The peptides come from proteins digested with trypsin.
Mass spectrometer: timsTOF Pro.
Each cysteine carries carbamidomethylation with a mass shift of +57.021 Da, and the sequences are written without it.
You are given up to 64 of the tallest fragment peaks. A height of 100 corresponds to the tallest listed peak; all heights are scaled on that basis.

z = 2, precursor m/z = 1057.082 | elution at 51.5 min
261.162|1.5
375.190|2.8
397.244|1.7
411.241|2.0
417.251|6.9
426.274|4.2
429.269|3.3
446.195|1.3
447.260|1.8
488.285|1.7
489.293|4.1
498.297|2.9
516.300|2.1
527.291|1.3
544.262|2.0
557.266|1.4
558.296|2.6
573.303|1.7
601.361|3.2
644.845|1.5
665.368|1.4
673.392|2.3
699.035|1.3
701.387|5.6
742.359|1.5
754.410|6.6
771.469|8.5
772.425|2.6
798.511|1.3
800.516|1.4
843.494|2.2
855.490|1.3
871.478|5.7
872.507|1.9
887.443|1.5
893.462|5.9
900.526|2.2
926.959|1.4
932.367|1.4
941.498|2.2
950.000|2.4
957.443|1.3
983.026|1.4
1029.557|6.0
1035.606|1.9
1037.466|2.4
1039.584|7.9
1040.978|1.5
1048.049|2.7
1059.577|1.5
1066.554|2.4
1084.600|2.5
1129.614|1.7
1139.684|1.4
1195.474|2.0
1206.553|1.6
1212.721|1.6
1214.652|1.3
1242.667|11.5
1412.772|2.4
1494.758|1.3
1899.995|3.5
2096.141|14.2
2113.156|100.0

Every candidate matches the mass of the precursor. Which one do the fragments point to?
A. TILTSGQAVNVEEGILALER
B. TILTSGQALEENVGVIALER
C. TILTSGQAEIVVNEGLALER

(A)

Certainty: 0.99
Peaks accounted for: y3 417.251, b4 429.269, y4 488.285, b5-18 498.297, b5 516.300, y5 601.361, b7 701.387, b8-18 754.410, y7 771.469, b8 772.425, a9 843.494, b9 871.478, y17(2+) 893.462, y8 900.526, y18-17(2+) 941.498, y18(2+) 950.000, y9 1029.557, b11 1084.600, y11 1242.667, y13 1412.772, b15-18 1494.758, precursor 2113.156